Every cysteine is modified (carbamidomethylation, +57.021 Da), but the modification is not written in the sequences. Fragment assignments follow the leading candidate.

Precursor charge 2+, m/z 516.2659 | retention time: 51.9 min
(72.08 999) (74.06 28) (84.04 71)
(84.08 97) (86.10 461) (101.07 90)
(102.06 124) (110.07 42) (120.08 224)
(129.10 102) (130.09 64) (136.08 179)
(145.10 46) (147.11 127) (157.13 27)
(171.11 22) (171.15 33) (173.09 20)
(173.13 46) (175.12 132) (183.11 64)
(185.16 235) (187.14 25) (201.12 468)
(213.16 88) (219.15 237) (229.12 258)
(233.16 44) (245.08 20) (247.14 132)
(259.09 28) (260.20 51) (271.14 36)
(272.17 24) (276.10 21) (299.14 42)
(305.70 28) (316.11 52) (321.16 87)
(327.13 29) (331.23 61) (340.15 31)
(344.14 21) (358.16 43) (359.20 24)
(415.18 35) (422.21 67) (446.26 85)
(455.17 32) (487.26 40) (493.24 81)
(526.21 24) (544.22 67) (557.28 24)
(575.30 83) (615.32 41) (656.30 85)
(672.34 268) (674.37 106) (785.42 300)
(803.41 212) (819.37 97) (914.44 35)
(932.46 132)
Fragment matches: 147.11 [y1], 260.20 [y2], 331.23 [y3], 446.26 [y4], 575.30 [y5], 674.37 [y6], 803.41 [y7], 932.46 [y8], 229.12 [b2], 358.16 [b3], 129.10 [y1-H2O], 130.09 [y1-NH3], 914.44 [y8-H2O], 340.15 [b3-H2O], 201.12 [a2], 245.08 [internal ED], 259.09 [internal EE], 316.11 [internal EDA], 415.18 [internal VEDA], 72.08 [immonium V], 84.04 [immonium E-H2O], 84.08 [immonium K-NH3], 86.10 [immonium L/I], 102.06 [immonium E]
Ranking:
1. VEEVEDAIK (99%)
Formula: C44H74N10O18
Calculated monoisotopic mass: 1030.5183 Da
Precursor mass error: -1.0 ppm
Intensity explained: 54%
Species: Mus musculus
Measured neutral mass: 1030.517 Da
Probably co-isolated: VFLGQQSPR (2+, m/z 516.29): 175.12 [y1], 247.14 [b2], 272.17 [y2], 359.20 [y3], 487.26 [y4], 615.32 [y5], 672.34 [y6], 785.42 [y7]

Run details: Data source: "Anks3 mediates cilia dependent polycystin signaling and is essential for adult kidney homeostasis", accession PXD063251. The biological source of the sample is Mus musculus. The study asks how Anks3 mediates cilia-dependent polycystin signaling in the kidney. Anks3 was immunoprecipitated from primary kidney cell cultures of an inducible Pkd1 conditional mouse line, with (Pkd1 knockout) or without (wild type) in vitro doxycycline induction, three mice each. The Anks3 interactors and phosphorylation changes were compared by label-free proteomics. Sample details: strain: Pkd1 flox/flox; Pax8rtTA; TetOCre; material: primary kidney cell culture; extract: anti-Anks3 immunoprecipitate, 75 kDa gel band. The proteins underwent trypsin digestion. The spectra were recorded on Q Exactive Plus.